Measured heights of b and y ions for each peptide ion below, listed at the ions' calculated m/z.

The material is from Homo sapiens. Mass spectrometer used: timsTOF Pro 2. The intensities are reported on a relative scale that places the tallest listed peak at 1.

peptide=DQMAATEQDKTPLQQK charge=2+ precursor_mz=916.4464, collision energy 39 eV
375.133 ... 0.916 (b3)
613.367 ... 0.761 (y5)
714.414 ... 0.803 (y6)
747.298 ... 0.930 (b7)
1118.478 ... 1.000 (b10)
1214.638 ... 0.352 (y10)
1219.526 ... 0.676 (b11)
1315.685 ... 0.958 (y11)
1429.663 ... 0.141 (b13)
1457.759 ... 0.493 (y13)

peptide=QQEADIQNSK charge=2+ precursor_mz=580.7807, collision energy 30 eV
348.188 ... 0.428 (y3)
457.204 ... 1.000 (b4)
476.246 ... 0.126 (y4)
572.231 ... 0.546 (b5)
589.330 ... 0.899 (y5)
704.357 ... 0.395 (y6)
775.394 ... 0.471 (y7)
904.437 ... 0.378 (y8)

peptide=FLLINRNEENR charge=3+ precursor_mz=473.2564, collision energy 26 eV
261.160 ... 0.031 (b2)
289.162 ... 0.006 (y2)
374.244 ... 0.025 (b3)
409.199 ... 0.039 (y6++)
418.204 ... 0.057 (y3)
466.221 ... 0.029 (y7++)
522.763 ... 0.078 (y8++)
547.247 ... 0.053 (y4)
579.305 ... 1.000 (y9++)
635.847 ... 0.278 (y10++)
661.290 ... 0.042 (y5)
817.391 ... 0.006 (y6)

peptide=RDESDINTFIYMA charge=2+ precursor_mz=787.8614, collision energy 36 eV
221.095 ... 0.382 (y2)
384.159 ... 0.382 (y3)
401.178 ... 0.555 (b3)
497.243 ... 0.245 (y4)
644.311 ... 0.482 (y5)
716.321 ... 0.982 (b6)
830.364 ... 0.718 (b7)
859.402 ... 0.864 (y7)
931.412 ... 1.000 (b8)
972.486 ... 0.227 (y8)
1078.480 ... 0.591 (b9)
1174.545 ... 0.182 (y10)
1191.564 ... 0.573 (b10)
1303.588 ... 0.364 (y11)
1354.627 ... 0.382 (b11)
1485.668 ... 0.273 (b12)

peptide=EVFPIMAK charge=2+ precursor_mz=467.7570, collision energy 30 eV
218.150 ... 0.369 (y2)
229.118 ... 0.243 (b2)
349.190 ... 0.557 (y3)
462.274 ... 0.561 (y4)
473.239 ... 0.286 (b4)
559.327 ... 1.000 (y5)
706.396 ... 0.431 (y6)
805.464 ... 0.114 (y7)

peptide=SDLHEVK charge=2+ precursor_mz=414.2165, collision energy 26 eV
246.181 ... 0.202 (y2)
375.224 ... 0.357 (y3)
453.209 ... 0.518 (b4)
512.283 ... 0.746 (y4)
582.252 ... 1.000 (b5)
625.367 ... 0.834 (y5)
681.320 ... 0.513 (b6)
740.394 ... 0.715 (y6)

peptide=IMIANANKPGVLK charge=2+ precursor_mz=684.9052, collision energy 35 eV
245.132 ... 0.710 (b2)
358.216 ... 0.513 (b3)
429.253 ... 0.579 (b4)
513.340 ... 0.908 (y5)
543.296 ... 0.132 (b5)
614.333 ... 0.605 (b6)
641.434 ... 0.553 (y6)
728.376 ... 0.553 (b7)
755.477 ... 0.526 (y7)
826.515 ... 0.790 (y8)
856.471 ... 0.619 (b8)
940.557 ... 1.000 (y9)
1010.545 ... 0.355 (b10)
1011.595 ... 0.816 (y10)
1109.614 ... 0.460 (b11)
1124.679 ... 0.500 (y11)
1222.698 ... 0.368 (b12)

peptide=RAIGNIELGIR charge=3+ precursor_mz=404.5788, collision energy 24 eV
288.203 ... 0.386 (y2)
313.193 ... 0.581 (b6++)
341.230 ... 0.386 (b3)
345.224 ... 0.229 (y3)
377.714 ... 0.529 (b7++)
398.251 ... 0.329 (b4)
434.256 ... 0.348 (b8++)
458.309 ... 0.543 (y4)
512.294 ... 1.000 (b5)
587.351 ... 0.462 (y5)
625.378 ... 0.600 (b6)
700.435 ... 0.238 (y6)
754.421 ... 0.919 (b7)
814.478 ... 0.162 (y7)
924.526 ... 0.457 (b9)